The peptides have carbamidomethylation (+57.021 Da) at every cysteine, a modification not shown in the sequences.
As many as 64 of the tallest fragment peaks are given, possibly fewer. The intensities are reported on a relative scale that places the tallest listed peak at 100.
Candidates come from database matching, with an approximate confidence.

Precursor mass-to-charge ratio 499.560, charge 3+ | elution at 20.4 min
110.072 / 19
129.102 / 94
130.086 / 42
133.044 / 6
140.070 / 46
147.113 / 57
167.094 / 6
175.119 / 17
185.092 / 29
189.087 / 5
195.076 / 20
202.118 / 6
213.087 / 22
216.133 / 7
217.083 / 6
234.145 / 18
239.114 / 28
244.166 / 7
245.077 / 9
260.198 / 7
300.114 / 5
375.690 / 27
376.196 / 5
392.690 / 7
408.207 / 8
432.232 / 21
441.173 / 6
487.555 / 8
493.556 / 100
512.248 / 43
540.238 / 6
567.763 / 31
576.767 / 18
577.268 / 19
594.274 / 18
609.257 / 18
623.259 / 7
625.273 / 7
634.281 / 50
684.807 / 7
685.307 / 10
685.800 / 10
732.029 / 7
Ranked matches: {"QTDECIRGESSSK": "99%"}
Modifications: only the fixed ones
Molecular formula: C57H97N19O26S
Theoretical neutral mass: 1495.6573 Da
Share of listed intensity explained: 72%
Bonds covered: 10 of 12
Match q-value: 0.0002
Organism: Homo sapiens
Neutral mass: 1495.658 Da
Stretches of unproven order: G8-E9
Explained peaks: 129.102: y1-H2O; 130.086: y1-NH3; 133.044: C(cam) immonium; 147.113: y1; 189.087: internal-TD-CO; 202.118: a2; 213.087: b2-NH3; 216.133: y2-H2O; 217.083: internal-TD; 234.145: y2; 245.077: internal-DE; 375.690: y7^2; 408.207: y4; 432.232: y8^2; 493.556: p-H2O^3; 512.248: y9^2; 567.763: y10-H2O^2; 576.767: y10^2; 577.268: y10^2+i; 594.274: y6; 623.259: b11-H2O^2; 625.273: y11-H2O^2; 634.281: y11^2; 684.807: y12^2; 685.307: y12^2+i

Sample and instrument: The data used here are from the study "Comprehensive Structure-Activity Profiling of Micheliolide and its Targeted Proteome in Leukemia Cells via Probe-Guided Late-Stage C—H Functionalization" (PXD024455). Organism(s): Homo sapiens. Experimental condition: strain: M9-ENL1; material: cell lysate; extract: neutravidin pull-down with biotinylated micheliolide probe. The digest was prepared with trypsin. The fragmentation method was HCD, and the measurements were made on Q Exactive Plus.